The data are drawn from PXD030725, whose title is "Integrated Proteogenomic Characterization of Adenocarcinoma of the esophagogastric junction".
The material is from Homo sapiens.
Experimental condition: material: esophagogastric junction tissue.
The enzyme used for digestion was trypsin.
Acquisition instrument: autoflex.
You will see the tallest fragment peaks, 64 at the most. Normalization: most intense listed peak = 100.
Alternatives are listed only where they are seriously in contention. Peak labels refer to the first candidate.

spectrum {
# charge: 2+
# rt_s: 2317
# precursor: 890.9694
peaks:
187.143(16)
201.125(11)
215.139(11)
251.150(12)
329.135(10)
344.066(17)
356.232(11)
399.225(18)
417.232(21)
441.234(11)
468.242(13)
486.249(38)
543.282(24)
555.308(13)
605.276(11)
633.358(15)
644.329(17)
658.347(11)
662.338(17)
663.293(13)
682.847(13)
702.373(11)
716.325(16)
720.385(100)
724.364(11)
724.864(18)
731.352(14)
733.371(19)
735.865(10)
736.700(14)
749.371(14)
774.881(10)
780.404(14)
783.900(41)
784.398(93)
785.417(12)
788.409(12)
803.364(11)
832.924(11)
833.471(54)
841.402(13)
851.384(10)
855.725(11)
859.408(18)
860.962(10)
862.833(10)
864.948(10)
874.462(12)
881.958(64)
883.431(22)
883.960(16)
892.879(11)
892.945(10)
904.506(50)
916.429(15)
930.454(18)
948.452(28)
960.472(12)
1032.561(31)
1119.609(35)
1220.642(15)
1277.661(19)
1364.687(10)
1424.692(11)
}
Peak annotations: 633.358 (y6+); 720.385 (y7+); 833.471 (y8+); 904.506 (y9+); 1032.561 (y10+); 1119.609 (y11+); 1220.642 (y12+); 1277.661 (y13+); 1364.687 (y14+); 682.847 (y14++); 733.371 (y15++); 783.900 (y16++); 215.139 (b2+); 417.232 (b4+); 662.338 (b7+); 749.371 (b8+); 948.452 (b10+); 201.125 (y2-NH3+); 702.373 (y7-H2O+); 724.364 (y15-H2O++); 724.864 (y15-NH3++); 774.881 (y16-H2O++); 399.225 (b4-H2O+); 486.249 (b5-H2O+); 543.282 (b6-H2O+); 644.329 (b7-H2O+); 731.352 (b8-H2O+); 859.408 (b9-H2O+); 930.454 (b10-H2O+); 187.143 (a2+); 881.958 (parent-H2O++)
Proposed sequence: TLTTSGTSQALSSLNTAK
Assignment confidence: 0.99
Calculated monoisotopic mass: 1779.9214 Da
Cleavages seen: 11 of 17
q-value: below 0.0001
From protein: Mucin-6 (MUC6, Q6W4X9)
Position in protein: 1672-1689
Taxon: Homo sapiens
Order not shown by the fragments: T1-L2, S13-K18